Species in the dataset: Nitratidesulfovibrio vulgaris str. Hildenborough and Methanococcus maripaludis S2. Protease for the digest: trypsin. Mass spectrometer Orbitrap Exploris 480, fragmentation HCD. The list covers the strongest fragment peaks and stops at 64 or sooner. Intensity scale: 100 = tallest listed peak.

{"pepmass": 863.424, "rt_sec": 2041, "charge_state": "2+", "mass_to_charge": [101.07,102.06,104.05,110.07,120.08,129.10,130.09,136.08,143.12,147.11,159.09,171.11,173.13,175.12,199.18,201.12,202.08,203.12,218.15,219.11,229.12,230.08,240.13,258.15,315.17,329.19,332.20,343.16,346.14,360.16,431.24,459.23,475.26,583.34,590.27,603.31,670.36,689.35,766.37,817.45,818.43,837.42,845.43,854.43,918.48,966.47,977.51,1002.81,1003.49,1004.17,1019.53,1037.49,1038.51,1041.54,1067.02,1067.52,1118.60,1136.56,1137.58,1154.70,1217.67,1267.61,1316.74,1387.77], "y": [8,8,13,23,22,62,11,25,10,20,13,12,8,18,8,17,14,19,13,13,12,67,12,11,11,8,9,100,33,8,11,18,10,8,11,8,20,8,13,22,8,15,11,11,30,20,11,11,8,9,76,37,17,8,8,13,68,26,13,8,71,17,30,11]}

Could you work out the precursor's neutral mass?
1724.833 Da; that is (m/z − 1.00728) times 2.

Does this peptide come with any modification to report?
No modification to report.

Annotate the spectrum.
* 147.11 = y1 +K
* 475.26 = y5
* 603.31 = y6 +Q
* 766.37 = y7 +Y
* 837.42 = y8 +A
* 966.47 = y9 +E
* 1037.49 = y10 +A
* 1136.56 = y11 +V
* 1267.61 = y12 +M
* 346.14 = b3 +MVD
* 459.23 = b4 +L
* 590.27 = b5 +M
* 689.35 = b6 +V
* 129.10 = y1-18
* 130.09 = y1-17
* 203.12 = a2
* 431.24 = a4
* 360.16 = internal DLM
* 101.07 = imm Q
* 102.06 = imm E
* 104.05 = imm M
* 136.08 = imm Y

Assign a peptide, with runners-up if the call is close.
MVDLMVAEAYQGDVGK
Posterior probability: 0.90
Next best: none close

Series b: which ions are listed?
b3, b4, b5 and b6.

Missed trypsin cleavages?
The peptide contains none.

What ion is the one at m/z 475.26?
The peak at m/z 475.26 is the ion y5, which here means the last 5 residues (GDVGK), charge 1+.

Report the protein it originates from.
CDC48 cell division cycle protein family member (MMP0176, Q6M0U2, Methanococcus maripaludis), residues 1 to 16.